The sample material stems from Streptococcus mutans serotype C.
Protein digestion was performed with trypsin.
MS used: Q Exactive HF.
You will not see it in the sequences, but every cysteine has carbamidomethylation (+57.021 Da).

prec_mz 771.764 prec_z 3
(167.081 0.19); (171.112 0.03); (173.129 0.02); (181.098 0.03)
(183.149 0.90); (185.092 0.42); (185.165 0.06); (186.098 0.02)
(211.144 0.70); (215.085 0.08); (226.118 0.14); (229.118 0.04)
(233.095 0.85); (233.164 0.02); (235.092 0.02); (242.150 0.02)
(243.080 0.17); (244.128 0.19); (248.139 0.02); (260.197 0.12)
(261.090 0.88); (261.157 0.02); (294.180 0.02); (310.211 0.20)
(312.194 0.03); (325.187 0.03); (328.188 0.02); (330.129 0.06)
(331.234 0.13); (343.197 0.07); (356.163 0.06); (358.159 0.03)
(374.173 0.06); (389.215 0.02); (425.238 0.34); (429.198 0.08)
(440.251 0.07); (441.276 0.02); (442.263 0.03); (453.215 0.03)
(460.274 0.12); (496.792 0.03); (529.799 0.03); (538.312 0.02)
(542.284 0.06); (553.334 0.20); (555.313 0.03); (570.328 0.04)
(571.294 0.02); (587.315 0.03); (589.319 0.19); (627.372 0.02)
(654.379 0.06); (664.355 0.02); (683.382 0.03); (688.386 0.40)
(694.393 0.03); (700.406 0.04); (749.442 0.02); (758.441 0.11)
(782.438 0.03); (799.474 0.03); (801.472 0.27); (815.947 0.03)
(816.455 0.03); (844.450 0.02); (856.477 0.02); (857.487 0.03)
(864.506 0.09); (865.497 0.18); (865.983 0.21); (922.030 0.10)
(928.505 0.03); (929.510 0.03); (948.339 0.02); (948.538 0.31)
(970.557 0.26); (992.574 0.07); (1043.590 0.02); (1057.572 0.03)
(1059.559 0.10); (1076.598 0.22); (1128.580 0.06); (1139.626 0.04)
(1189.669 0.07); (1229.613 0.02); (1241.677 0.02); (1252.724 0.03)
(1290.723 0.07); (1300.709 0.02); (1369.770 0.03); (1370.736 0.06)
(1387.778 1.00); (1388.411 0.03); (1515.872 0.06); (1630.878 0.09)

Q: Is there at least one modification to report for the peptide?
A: Modifications to report: none.

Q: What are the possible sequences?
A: EMLPIVDKPTIQFIVEEALK
How sure: high, 99%

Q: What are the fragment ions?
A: 260.197 (y2 +LK), 331.234 (y3 +A), 460.274 (y4 +E), 589.319 (y5 +E), 688.386 (y6 +V), 801.472 (y7 +I), 948.538 (y8 +F), 1076.598 (y9 +Q), 1189.669 (y10 +I), 1290.723 (y11 +T), 1387.778 (y12 +P), 694.393 (y12(2+)), 1515.872 (y13 +K), 758.441 (y13(2+)), 815.947 (y14(2+) +D), 865.497 (y15(2+) +V), 922.030 (y16(2+) +I), 970.557 (y17(2+) +P), 261.090 (b2 +EM), 374.173 (b3 +L), 683.382 (b6 +PIV), 442.263 (y4-18), 1059.559 (y9-17), 529.799 (y9-18(2+)), 1369.770 (y12-18), 749.442 (y13-18(2+)), 856.477 (y15-18(2+)), 243.080 (b2-18), 356.163 (b3-18), 453.215 (b4-18), 233.095 (a2), 183.149 (int(LP-28)), 211.144 (int(LP)), 229.118 (int(VE)), 233.164 (int(FI-28)), 242.150 (int(IQ)), 244.128 (int(DK)), 261.157 (int(FI)), 310.211 (int(PIV)), 328.188 (int(IVD)), 330.129 (int(EEA)), 343.197 (int(VDK)), 358.159 (int(VEE)), 389.215 (int(IQF)), 425.238 (int(PIVD)), 429.198 (int(VEEA)), 440.251 (int(VDKP)), 553.334 (int(PIVDK)), 587.315 (int(PTIQF)), 816.455 (y14(2+) 13C)

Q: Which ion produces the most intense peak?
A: Ion: y12. m/z: 1387.778. Corresponds to the last 12 residues (PTIQFIVEEALK), charge 1+.

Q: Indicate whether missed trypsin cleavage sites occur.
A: The peptide contains none.